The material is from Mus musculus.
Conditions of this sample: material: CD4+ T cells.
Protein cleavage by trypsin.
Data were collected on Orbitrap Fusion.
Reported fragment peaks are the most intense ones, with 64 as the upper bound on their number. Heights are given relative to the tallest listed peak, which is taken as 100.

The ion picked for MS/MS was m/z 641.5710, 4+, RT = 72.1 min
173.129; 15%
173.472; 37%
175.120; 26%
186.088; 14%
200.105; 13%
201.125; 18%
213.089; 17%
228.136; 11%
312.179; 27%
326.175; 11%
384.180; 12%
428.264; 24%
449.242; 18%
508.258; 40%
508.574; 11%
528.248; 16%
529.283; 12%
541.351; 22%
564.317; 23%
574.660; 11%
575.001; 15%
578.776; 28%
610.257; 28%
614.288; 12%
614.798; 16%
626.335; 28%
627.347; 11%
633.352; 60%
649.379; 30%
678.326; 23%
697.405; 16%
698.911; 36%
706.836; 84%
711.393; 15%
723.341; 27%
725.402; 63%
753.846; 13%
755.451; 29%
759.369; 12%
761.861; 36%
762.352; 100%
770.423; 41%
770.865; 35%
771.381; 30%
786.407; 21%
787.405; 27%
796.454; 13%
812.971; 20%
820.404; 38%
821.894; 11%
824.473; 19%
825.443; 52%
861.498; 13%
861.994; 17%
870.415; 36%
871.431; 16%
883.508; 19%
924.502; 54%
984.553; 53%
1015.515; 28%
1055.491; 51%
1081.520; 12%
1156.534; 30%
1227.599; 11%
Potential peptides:
#1 AGAPPGLFNVVQGGAATGQFLC(cm)HHR	high
Modifications: carboxymethylation on C22
Chemical formula: C113H171N35O32S
Error: -0.0 ppm
Backbone bonds with an ion: 17 of 24
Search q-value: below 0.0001
Species: Mus musculus
Residues whose order the peaks leave open: A1-A3, P4-L7, G14-A15, G18-Q19
Marked peaks: y1+ at 175.120, y2+ at 312.179, y3+ at 449.242, y4+ at 610.257, y5+ at 723.341, y6+ at 870.415, y8+ at 1055.491, y8++ at 528.248, y9+ at 1156.534, y9++ at 578.776, y10+ at 1227.599, y10++ at 614.288, y12++ at 678.326, y13++ at 706.836, y14++ at 770.865, y15++ at 820.404, b3+ at 200.105, b7+ at 564.317, b8+ at 711.393, b9+ at 825.443, b10+ at 924.502, y14-H2O++ at 761.861, y14-NH3++ at 762.352, internal-QG at 186.088, internal-VQ at 228.136, internal-PGLFN at 529.283, internal-PPGLFN at 626.335